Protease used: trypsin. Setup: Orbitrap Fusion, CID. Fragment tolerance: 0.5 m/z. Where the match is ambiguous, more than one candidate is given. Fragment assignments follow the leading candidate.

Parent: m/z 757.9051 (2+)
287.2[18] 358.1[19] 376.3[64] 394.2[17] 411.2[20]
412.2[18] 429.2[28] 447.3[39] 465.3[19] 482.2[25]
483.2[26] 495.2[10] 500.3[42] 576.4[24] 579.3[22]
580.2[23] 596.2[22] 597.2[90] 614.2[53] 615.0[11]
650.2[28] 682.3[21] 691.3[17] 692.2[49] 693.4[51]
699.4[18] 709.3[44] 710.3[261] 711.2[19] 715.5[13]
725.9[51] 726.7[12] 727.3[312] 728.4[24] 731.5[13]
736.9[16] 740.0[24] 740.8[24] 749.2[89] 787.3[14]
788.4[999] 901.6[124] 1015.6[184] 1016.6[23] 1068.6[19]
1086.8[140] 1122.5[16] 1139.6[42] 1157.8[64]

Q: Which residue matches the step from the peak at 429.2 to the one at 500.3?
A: Delta = 71.1; match: alanine (A) (residue mass 71.0).

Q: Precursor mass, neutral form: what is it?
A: A neutral mass of 1513.796 Da follows from (m/z − 1.00728) × 2.

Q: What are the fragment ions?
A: y1 = 376.3, y2 = 447.3, y3 = 576.4, y5 = 788.4, y6 = 901.6, y7 = 1015.6, y8 = 1086.8, y9 = 1157.8, y9^2 = 579.3, b3 = 287.2, b5 = 429.2, b6 = 500.3, b7 = 614.2, b8 = 727.3, b5-H2O = 411.2, b6-H2O = 482.2, b6-NH3 = 483.2, b7-NH3 = 597.2, b8-NH3 = 710.3, prec-H2O^2 = 749.2, b8-NH3 iso1 = 711.2, b8 iso1 = 728.4, y7 iso1 = 1016.6

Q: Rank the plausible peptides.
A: TNAAAANLPDEAK[TMT6plex]
Assignment confidence: 99%

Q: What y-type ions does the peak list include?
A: y1, y2, y3, y5, y6, y7, y8 and y9.

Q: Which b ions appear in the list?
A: b3, b5, b6, b7 and b8.

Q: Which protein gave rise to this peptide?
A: Vesicle transport v-snare protein (PAPYR_6499, A0ABQ8UFC2), residues 86 to 98 (not unique: other genes encoding it, 1).